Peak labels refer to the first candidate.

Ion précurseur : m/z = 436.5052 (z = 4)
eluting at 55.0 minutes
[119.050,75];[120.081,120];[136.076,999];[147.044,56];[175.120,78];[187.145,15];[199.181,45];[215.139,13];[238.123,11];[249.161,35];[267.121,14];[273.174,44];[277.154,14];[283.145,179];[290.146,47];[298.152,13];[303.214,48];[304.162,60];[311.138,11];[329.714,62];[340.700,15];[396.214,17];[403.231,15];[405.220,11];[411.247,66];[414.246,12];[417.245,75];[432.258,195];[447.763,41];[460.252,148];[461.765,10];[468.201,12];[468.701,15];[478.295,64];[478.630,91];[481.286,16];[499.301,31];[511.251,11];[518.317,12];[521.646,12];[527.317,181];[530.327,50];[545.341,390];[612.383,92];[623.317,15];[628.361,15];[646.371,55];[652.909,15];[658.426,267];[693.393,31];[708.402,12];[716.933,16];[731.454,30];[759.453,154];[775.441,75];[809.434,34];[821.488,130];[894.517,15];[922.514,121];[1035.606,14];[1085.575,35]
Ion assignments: y2 at 303.214; y3 at 432.258; y4 at 545.341; y4++ at 273.174; y5 at 658.426; y5++ at 329.714; y6 at 821.488; y6++ at 411.247; y8 at 1035.606; y8++ at 518.317; y10++ at 652.909; y11++ at 716.933; y11+++ at 478.295; y12+++ at 527.317; b2 at 311.138; b4++ at 298.152; b6 at 809.434; b6++ at 405.220; b7 at 922.514; b7++ at 461.765; b8 at 1085.575; y3-H2O at 414.246; b6-H2O++ at 396.214; a2 at 283.145; a7 at 894.517; internal IT-CO at 187.145; internal IT at 215.139; internal LY-CO at 249.161; internal LY at 277.154; internal QRIT at 499.301; imm(F) at 120.081; imm(Y) at 136.076; y11+++ M+1 at 478.630
What it could be:
1. YFQRITLYLIERK (very high)
Precursor mass error: +2.2 ppm; Matched intensity: 72%; Source protein: Interferon alpha-10 (IFNA10, P01566); Taxon: Homo sapiens; Observed mass: 1741.992 Da; Order not fixed by the main ion series: R12-K13

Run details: The biological source of the sample is Homo sapiens. Protease used: trypsin. Fragment ions were generated by HCD.